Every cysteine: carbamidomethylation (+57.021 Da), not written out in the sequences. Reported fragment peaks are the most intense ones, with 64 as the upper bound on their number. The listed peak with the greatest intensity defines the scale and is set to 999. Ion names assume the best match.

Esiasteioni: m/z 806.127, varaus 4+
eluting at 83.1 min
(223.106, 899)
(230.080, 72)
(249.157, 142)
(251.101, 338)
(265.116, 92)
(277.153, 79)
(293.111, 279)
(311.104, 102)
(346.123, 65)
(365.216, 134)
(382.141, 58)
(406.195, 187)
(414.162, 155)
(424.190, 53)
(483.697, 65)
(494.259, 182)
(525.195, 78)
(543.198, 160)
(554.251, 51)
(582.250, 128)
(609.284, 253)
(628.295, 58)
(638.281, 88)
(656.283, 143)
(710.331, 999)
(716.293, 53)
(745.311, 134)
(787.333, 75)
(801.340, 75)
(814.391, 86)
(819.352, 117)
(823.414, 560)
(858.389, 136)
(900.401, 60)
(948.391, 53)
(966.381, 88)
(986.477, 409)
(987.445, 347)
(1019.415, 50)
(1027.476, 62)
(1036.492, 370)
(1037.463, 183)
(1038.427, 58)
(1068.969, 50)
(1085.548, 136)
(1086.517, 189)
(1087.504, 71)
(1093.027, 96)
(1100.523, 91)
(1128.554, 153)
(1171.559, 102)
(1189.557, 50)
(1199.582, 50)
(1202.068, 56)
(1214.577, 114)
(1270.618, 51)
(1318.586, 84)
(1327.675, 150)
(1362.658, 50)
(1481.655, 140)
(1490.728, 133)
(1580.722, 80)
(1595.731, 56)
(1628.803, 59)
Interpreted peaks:
y3 +FAK 365.216
y4 +E 494.259
y5 +D 609.284
y6 +T 710.331
y7 +L 823.414
y8 +Y 986.477
y9 +V 1085.548
y10 +E 1214.577
y11 +L 1327.675
y12 +Y 1490.728
y13(2+) +H 814.391
y17(2+) 1036.492
y18(2+) +I 1093.027
y19(2+) +A 1128.554
y20(2+) +M[Oxidation] 1202.068
b2 +SY 251.101
b3 +Y 414.162
b4 +E 543.198
b5 +L 656.283
b6 +Y 819.352
b7 +M[Oxidation] 966.381
b17(2+) 1068.969
y17-H2O(2+) 1027.476
b4-H2O 525.195
b5-H2O 638.281
b6-H2O 801.340
b8-H2O 1019.415
a2 223.106
a5 628.295
internal-LY-CO 249.157
internal-YE-CO 265.116
internal-LY 277.153
internal-YE 293.111
internal-YM[Oxidation] 311.104
internal-TDE 346.123
internal-YM[Oxidation]A 382.141
internal-YEL 406.195
internal-LYM[Oxidation] 424.190
Rank 1: SYYELYM[Oxidation]AISDELHYLEVYLTDEFAK
Probability correct: 0.99
Competing matches: none found
Calculated mass: 3220.4839 Da; Intensity explained: 74%; Cleavages seen: 19 of 25; Source protein: Vacuolar protein sorting-associated protein 35 (VPS35, Q96QK1); Protein positions: 62-87; Observed mass: 3220.479 Da

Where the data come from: Sample species: Homo sapiens. Experimental condition: run type: fraction series; material: primary fibroblasts, quiescent; genotype: mixed 1:1: Atg5 knockout and wild type with vector; method: SILAC 13C6 Arg/Lys heavy (wild type) vs light (Atg5-/-), high-pH fractionation, Q Exactive; silac mix: heavy wild type plus vector, light Atg5-/-; fraction: fraction 5. The peptides result from digestion with trypsin. Ion dissociation was performed by HCD.